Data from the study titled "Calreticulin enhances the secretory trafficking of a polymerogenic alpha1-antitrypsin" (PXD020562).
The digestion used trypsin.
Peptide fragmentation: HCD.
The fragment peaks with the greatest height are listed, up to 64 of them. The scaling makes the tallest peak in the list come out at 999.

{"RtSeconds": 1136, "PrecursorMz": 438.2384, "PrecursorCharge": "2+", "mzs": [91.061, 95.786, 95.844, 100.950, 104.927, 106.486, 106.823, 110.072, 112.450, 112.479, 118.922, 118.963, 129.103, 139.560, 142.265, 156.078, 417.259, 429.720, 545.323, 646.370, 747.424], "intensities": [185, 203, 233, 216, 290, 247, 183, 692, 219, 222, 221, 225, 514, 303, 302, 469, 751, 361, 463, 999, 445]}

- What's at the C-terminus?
  The residue is arginine (R).

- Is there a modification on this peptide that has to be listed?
  The answer is no.

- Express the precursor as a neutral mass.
  A neutral mass of 874.462 Da follows from (m/z − 1.00728) × 2.

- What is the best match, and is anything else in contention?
  AGTTQGGKR, high

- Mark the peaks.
  y4 (417.259); y5 +Q (545.323); y6 +T (646.370); y7 +T (747.424); parent-NH3(2+) (429.720)

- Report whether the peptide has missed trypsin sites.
  Missed after K8; count 1.